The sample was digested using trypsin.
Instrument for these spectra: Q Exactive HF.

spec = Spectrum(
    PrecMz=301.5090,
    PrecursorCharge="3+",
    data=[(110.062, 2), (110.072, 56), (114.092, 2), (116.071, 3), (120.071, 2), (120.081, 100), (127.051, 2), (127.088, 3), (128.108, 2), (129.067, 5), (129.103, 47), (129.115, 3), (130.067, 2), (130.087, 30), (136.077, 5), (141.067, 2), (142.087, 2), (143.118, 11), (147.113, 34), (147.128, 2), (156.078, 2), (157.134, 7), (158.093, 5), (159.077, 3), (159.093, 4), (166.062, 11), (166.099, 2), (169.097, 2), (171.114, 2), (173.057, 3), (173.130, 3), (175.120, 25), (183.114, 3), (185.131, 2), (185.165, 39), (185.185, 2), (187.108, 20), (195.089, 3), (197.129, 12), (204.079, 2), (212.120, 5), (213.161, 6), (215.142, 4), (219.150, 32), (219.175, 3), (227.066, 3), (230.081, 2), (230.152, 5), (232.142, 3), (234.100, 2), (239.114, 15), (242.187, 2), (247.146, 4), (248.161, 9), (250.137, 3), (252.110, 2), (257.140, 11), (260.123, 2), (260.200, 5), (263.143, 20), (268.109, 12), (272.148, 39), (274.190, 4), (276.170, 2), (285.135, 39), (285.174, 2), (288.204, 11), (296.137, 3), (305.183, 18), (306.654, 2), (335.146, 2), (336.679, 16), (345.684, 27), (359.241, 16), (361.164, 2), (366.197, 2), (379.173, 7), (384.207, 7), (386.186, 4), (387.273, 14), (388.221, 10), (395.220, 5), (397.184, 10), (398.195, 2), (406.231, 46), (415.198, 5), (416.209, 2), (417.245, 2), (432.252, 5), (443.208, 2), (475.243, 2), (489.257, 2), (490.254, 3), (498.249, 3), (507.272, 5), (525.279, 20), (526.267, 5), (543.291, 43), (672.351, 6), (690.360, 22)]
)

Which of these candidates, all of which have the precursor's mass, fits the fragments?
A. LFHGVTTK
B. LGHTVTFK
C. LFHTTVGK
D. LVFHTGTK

LVFHTGTK, listed as D. Ion types: b and y; matched: 3 for A, 3 for B, 3 for C and 10 for D.

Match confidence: 0.99
Fragment ions:
- 120.081: F immonium
- 110.072: H immonium
- 129.103: y1-H2O
- 406.231: y4
- 543.291: y5
- 272.148: y5^2+
- 185.165: a2
- 285.135: internal FH
- 147.113: y1
- 219.150: internal VF-CO
- 130.087: y1-NH3
- 345.684: y6^2+
- 690.360: y6
- 525.279: y5-H2O
- 263.143: y5-H2O^2+
- 305.183: y3
- 336.679: y6-H2O^2+
- 239.114: internal HT
- 257.140: internal FH-CO
- 397.184: internal HTGT
- 388.221: y4-H2O
- 248.161: y2
- 384.207: internal VFH
- 672.351: y6-H2O
- 213.161: b2
- 230.152: y2-H2O
- 395.220: y7^2+
- 526.267: y5-NH3
- 247.146: internal VF
- 386.186: internal FHT
- 159.077: internal TG
- 296.137: internal HTG
- 116.071: y2-NH3^2+
- 260.123: internal TGT
- 141.067: internal TG-H2O
- 443.208: internal FHTG